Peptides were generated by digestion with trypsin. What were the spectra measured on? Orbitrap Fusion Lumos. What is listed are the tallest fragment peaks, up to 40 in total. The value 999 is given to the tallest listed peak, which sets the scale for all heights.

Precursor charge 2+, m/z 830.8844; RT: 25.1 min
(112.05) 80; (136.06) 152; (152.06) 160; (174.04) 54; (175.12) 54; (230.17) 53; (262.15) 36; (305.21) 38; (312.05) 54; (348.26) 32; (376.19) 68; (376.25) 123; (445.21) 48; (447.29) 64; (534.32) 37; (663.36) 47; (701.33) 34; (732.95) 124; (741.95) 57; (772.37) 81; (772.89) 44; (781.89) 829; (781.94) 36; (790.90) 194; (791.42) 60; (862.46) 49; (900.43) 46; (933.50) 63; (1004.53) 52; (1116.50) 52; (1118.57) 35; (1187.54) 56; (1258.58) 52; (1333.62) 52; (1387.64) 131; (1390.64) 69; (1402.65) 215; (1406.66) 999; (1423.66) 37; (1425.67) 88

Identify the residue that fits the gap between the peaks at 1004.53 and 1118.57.
The gap amounts to 114.04; the matching residue is asparagine (N) at residue mass 114.04.

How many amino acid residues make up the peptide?
It has 13 residues.

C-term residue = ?
Arginine, R.

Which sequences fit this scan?
(+304.21)-AASEQAAANS(+79.97)NSR
Estimated confidence: 0.98

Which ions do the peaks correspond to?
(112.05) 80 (none); (136.06) 152 (none); (152.06) 160 (none); (174.04) 54 (none); (175.12) 54 (y1); (230.17) 53 (none); (262.15) 36 (y2); (305.21) 38 (intact tag); (312.05) 54 (none); (348.26) 32 (a1); (376.19) 68 (y3); (376.25) 123 (b1); (445.21) 48 (y4-H3PO4); (447.29) 64 (b2); (534.32) 37 (b3); (663.36) 47 (b4); (701.33) 34 (y7-H3PO4); (732.95) 124 (none); (741.95) 57 (none); (772.37) 81 (y8-H3PO4); (772.89) 44 (none); (781.89) 829 (precursor-H3PO4++); (781.94) 36 (none); (790.90) 194 (none); (791.42) 60 (b5); (862.46) 49 (b6); (900.43) 46 (y9-H3PO4); (933.50) 63 (b7); (1004.53) 52 (b8); (1116.50) 52 (y11-H3PO4); (1118.57) 35 (b9); (1187.54) 56 (y12-H3PO4); (1258.58) 52 (none); (1333.62) 52 (none); (1387.64) 131 (none); (1390.64) 69 (none); (1402.65) 215 (none); (1406.66) 999 (none); (1423.66) 37 (none); (1425.67) 88 (none)

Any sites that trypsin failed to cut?
It has none.

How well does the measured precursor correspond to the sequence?
m/z calculated: 830.8842. Resulting error: +0.2 ppm.